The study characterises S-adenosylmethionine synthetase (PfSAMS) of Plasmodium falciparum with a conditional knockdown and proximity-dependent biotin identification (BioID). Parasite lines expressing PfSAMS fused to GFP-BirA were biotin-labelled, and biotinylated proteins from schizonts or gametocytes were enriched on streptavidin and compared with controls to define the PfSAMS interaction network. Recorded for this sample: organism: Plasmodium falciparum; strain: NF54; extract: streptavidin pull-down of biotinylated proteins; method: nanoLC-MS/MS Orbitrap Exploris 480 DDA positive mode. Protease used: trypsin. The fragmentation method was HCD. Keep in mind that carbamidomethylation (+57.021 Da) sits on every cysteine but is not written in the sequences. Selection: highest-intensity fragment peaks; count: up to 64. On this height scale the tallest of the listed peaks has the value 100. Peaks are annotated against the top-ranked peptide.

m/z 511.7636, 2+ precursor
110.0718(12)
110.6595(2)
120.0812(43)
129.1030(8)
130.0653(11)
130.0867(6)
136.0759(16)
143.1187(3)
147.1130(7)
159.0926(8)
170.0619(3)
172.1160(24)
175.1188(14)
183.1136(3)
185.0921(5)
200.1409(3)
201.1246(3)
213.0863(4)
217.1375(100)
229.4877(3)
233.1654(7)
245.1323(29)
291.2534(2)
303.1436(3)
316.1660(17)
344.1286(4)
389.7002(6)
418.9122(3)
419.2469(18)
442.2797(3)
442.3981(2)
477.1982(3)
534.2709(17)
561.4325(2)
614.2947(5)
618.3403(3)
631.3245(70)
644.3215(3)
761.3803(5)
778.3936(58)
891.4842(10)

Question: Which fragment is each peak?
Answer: 175.12: y1 +R, 419.25: y3 +ML, 534.27: y4 +D, 631.32: y5 +P, 316.17: y5++, 778.39: y6 +F, 389.70: y6++, 891.48: y7 +I, 245.13: b2 +MI, 614.29: y5-NH3, 217.14: a2, 185.09: internal-PD-CO, 213.09: internal-PD, 344.13: internal-PDM, 120.08: immonium F

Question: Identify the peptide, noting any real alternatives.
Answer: MIFPDMLR
Chance of being right: 99%
Other possibilities: none in contention